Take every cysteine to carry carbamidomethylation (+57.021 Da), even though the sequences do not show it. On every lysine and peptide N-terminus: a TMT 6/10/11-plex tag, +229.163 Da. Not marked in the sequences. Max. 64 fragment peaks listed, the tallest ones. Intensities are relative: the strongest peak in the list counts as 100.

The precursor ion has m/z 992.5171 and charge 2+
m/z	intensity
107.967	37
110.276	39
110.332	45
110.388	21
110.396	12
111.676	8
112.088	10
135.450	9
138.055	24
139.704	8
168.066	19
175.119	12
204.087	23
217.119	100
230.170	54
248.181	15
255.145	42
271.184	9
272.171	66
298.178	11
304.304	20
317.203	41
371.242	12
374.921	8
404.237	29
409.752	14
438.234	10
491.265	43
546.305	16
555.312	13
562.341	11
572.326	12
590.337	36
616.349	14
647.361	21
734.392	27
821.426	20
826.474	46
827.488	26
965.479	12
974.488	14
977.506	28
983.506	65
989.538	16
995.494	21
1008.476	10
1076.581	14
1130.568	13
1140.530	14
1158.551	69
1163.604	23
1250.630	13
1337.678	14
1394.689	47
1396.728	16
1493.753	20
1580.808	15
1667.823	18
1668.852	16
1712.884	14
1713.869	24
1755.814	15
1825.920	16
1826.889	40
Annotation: 175.119 -> y1; 272.171 -> y2; 371.242 -> y3; 616.349 -> y6; 826.474 -> y8; 989.538 -> y9; 1076.581 -> y10; 1163.604 -> y11; 1250.630 -> y12; 1337.678 -> y13; 1394.689 -> y14; 1493.753 -> y15; 1580.808 -> y16; 1667.823 -> y17; 317.203 -> b1; 404.237 -> b2; 491.265 -> b3; 590.337 -> b4; 647.361 -> b5; 734.392 -> b6; 821.426 -> b7; 995.494 -> b9; 1158.551 -> b10; 1712.884 -> b16; 255.145 -> y2-NH3; 572.326 -> b4-H2O; 1140.530 -> b10-H2O; 562.341 -> a4; 983.506 -> precursor-H2O²⁺; 298.178 -> internal PIS; 555.312 -> internal PISSAV; 112.088 -> imm. R-NH3; 230.170 -> intact tag
What it could be: {"SSSVGSSSSYPISSAVPR": "confident"}
Modified residues: only the fixed ones
Mass error: +4.3 ppm
Explained intensity: 57%
Protein: Plectin (Plec, P30427)
Species: Rattus norvegicus
Neutral mass: 1983.020 Da

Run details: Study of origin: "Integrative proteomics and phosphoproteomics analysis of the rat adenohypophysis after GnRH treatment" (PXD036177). Species: Rattus norvegicus. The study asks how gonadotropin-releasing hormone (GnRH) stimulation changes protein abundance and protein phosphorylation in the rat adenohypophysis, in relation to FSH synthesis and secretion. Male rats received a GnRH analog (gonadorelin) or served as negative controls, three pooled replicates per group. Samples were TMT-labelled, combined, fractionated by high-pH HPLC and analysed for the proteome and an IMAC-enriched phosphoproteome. Sample details: material: adenohypophysis; multiplexed conditions: negative control and GnRH (gonadorelin) treated. Proteolytic enzyme: trypsin. Tandem mass spectra were obtained on Q Exactive HF by means of HCD fragmentation.